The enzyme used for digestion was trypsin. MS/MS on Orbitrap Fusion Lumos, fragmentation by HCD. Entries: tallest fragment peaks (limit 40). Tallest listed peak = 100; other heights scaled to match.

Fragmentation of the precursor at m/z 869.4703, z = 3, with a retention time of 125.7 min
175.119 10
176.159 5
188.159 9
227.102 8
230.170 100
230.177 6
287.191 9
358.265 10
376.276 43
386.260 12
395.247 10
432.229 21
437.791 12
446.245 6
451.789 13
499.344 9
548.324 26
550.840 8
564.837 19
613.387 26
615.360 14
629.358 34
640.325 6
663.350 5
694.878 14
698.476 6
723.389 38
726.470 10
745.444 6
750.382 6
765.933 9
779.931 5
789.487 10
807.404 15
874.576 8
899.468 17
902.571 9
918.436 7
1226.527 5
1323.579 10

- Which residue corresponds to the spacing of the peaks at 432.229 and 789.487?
  Delta = 357.258; match: lysine (K) with a TMT 6/10/11-plex tag (residue mass 357.258).

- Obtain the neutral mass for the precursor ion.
  2605.389 Da, i.e. (m/z − 1.00728) × 3.

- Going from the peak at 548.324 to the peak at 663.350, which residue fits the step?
  The gap equals 115.026 and corresponds to asparagine (N) with deamidation, which has a residue mass of 115.027.

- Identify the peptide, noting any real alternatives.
  [TMT6plex]-SDK[TMT6plex]LPEEMGLLQGSN[Deamidated]GDK[TMT6plex] (confidence 99%)

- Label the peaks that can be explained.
  376.28: y(1), 548.32: y(3), 663.35: y(4), 750.38: y(5), 807.40: y(6), 432.23: b(2), 789.49: b(3), 395.25: b(3)++, 902.57: b(4), 451.79: b(4)++, 564.84: b(6)++, 629.36: b(7)++, 694.88: b(8)++, 723.39: b(9)++, 779.93: b(10)++, 358.27: y(1)-H2O, 918.44: y(7)-NH3, 874.58: a(4), 227.10: PE internal, 230.17: intact tag

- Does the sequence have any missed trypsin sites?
  After K3; 1 in total.